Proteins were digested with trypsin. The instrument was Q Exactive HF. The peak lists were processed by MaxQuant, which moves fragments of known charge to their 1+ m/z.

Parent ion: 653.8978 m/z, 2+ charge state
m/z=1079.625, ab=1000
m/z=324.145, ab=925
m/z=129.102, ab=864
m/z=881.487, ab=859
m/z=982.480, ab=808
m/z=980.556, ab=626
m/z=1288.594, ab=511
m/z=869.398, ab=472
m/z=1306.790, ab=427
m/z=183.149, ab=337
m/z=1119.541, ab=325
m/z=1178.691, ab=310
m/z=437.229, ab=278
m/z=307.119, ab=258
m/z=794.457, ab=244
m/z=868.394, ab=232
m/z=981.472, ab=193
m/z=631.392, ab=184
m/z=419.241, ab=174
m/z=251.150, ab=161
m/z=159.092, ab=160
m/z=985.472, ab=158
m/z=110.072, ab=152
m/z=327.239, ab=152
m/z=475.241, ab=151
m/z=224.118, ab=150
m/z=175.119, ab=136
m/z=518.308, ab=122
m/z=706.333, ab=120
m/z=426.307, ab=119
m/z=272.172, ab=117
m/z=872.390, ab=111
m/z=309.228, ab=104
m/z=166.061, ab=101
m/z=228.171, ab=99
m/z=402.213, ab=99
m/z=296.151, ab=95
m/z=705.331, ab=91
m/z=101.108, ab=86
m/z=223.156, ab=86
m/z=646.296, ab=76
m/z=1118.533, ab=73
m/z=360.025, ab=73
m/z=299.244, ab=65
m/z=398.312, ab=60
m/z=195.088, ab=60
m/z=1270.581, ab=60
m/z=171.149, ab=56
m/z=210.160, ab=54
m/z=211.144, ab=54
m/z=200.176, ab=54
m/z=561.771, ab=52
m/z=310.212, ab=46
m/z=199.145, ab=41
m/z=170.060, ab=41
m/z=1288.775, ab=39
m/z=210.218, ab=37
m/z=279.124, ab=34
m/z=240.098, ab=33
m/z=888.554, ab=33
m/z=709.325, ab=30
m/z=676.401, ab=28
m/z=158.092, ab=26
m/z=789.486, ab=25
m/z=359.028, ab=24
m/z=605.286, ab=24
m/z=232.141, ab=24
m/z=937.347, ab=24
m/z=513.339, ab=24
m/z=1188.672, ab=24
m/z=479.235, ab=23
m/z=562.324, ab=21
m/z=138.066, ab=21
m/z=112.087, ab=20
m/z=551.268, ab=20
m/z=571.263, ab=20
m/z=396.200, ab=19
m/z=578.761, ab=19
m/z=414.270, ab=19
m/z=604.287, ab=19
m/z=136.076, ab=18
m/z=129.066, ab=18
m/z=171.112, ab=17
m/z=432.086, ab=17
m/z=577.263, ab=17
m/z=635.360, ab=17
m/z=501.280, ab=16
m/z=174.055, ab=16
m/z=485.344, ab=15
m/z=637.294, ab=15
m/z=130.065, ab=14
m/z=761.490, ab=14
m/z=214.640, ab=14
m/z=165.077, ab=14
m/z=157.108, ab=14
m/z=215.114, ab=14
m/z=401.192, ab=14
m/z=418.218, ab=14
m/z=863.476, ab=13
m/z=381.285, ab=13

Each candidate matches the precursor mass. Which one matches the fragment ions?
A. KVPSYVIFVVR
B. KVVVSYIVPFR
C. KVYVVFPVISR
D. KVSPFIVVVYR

B
Series b and y, matched ions: 4 for A, 16 for B, 4 for C and 4 for D.

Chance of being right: 99%
Identified fragments:
a1 101.108
Imm-R-NH3 112.087
Imm-Y 136.076
y1-H2O 157.108
y1-NH3 158.092
y1 175.119
a2 200.176
b2-H2O 210.160
b2-NH3 211.144
b2 228.171
a3 299.244
b3-H2O 309.228
b3-NH3 310.212
b3 327.239
a4 398.312
y3-NH3 402.213
y3 419.241
b4 426.307
a5 485.344
y4-NH3 501.280
b5 513.339
y4 518.308
y5 631.392
b6 676.401
a7 761.490
b7 789.486
y6 794.457
y7-H2O 863.476
y7 881.487
b8 888.554
y8 980.556
y9 1079.625
y10 1178.691
parent 1306.790